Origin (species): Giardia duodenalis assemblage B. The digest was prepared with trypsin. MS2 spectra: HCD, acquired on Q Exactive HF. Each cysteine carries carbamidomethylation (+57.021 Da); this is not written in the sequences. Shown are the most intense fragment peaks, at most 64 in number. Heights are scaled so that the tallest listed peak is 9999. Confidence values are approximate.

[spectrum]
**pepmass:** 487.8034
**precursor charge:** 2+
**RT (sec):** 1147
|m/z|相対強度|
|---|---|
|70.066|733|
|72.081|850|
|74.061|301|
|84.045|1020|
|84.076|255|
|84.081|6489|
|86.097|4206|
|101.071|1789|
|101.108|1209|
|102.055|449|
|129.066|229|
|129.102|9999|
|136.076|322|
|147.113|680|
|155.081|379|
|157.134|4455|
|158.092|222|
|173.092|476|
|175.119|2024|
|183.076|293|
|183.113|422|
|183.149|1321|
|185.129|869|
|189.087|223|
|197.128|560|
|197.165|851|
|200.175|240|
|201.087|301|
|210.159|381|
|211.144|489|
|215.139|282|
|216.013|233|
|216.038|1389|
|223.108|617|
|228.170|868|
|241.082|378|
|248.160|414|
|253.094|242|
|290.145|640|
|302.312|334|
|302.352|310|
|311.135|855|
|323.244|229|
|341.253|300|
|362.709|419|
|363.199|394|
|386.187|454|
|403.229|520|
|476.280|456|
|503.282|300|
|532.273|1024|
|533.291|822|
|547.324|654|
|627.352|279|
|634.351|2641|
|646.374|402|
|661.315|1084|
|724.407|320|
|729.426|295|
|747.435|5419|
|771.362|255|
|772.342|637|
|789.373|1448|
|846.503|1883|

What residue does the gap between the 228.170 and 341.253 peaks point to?
The interval measures 113.083 and matches leucine or isoleucine (L/I), residue mass 113.084.

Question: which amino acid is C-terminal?
It is arginine (R).

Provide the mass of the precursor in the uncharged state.
973.592 Da [(m/z − 1.00728) × 2].

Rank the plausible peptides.
KVLSALSTR, high, 99%

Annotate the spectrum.
V immonium 72.081
T immonium 74.061
K-NH3 immonium 84.081
L/I immonium 86.097
a1 101.108
y1-NH3 158.092
y1 175.119
a2 200.175
b2-H2O 210.159
b2-NH3 211.144
b2 228.170
b3-H2O 323.244
b3 341.253
y3 363.199
y4 476.280
y5 547.324
y6 634.351
y7-H2O 729.426
y7 747.435
y8 846.503
Likely also present: AIQEEIDR, charge 2, m/z 487.25; its peaks: b2 185.129, y2 290.145, y3 403.229, y4 532.273, y5 661.315, y6 789.373